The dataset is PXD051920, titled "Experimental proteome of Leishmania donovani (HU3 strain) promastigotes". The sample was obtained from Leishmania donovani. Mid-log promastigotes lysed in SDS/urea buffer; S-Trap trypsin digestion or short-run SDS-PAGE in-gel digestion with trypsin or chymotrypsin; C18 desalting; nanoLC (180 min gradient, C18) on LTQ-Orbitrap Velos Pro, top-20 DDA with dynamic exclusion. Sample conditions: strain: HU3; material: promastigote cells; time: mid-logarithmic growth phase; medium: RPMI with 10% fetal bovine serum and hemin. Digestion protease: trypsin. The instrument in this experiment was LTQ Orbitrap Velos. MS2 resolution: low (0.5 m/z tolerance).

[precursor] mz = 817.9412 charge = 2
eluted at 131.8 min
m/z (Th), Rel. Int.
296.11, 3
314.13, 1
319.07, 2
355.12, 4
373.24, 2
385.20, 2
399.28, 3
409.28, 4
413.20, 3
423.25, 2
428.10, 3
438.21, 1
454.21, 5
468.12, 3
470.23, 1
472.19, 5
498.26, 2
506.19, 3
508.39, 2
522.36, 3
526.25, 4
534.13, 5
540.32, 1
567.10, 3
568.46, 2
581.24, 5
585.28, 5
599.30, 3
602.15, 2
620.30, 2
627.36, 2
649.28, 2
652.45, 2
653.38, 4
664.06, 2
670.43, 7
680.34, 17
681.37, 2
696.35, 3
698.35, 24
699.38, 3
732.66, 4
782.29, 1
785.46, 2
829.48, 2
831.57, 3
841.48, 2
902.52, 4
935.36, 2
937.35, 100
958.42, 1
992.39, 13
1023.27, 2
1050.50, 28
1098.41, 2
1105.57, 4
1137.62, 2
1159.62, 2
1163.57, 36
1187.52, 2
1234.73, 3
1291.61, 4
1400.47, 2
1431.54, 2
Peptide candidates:
#1 VGDTVLLPE[+14.0157]YGGSSVK	0.40
Assigned peaks:
355.12 b4-H2O
373.24 b4
454.21 b5-H2O
472.19 b5
534.13 y6
585.28 b6
670.43 a7
680.34 b7-H2O
681.37 b7-H2O+i
698.35 b7
699.38 b7+i
937.35 y9
1050.50 y10
1163.57 y11